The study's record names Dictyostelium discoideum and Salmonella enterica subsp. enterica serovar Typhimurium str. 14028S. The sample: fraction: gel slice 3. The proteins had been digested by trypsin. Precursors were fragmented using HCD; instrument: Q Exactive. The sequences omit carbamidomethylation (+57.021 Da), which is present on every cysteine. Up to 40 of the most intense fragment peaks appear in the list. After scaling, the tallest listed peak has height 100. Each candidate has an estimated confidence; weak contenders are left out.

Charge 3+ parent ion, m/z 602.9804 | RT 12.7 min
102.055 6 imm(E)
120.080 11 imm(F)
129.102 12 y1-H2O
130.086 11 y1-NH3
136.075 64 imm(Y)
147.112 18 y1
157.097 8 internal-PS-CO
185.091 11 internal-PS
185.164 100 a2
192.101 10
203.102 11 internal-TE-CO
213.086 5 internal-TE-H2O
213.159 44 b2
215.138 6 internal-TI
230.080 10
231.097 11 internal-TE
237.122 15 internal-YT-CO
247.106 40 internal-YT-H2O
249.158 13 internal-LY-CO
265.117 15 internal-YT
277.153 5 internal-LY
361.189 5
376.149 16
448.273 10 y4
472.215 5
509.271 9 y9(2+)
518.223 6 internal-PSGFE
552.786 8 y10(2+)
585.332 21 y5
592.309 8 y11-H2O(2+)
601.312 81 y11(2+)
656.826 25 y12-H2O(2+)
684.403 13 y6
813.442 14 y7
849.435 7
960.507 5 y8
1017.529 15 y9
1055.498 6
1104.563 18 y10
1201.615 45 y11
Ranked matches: {"VLYTEPSGFEVHSTIK": "almost certain, 99%"}
Modified residues: none | Theoretical neutral mass: 1805.9200 Da | Error: -0.3 ppm | Bonds covered: 10 of 15 | Taxon: Dictyostelium discoideum | Precursor neutral mass: 1805.919 Da | Residues whose order the peaks leave open: V1-L2, Y3-E5, S13-I15